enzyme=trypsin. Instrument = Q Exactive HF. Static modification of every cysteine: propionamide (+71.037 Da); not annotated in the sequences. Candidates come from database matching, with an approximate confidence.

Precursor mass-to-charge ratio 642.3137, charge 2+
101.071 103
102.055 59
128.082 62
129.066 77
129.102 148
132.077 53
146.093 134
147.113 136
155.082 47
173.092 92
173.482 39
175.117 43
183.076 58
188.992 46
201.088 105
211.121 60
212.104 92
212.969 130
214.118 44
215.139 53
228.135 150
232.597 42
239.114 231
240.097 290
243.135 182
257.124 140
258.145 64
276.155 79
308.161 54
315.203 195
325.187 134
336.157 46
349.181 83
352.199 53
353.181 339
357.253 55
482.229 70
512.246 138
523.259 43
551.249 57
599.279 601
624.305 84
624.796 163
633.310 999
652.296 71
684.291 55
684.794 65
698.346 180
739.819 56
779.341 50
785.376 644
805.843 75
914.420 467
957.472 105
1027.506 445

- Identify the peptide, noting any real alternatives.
  QQLESVSYSSR
Reliability: firm

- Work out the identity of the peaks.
  175.117: y1
349.181: y3
512.246: y4
599.279: y5
698.346: y6
785.376: y7
914.420: y8
1027.506: y9
257.124: b2
239.114: b2-H2O
240.097: b2-NH3
352.199: b3-H2O
353.181: b3-NH3
482.229: b4-NH3
101.071: a1
633.310: parent-H2O 2+
215.139: int LE-CO
243.135: int LE
102.055: immonium E

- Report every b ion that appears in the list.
  b2.

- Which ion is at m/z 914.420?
  The signal at m/z 914.420 corresponds to y8, namely the last 8 residues (ESVSYSSR), charge 1+.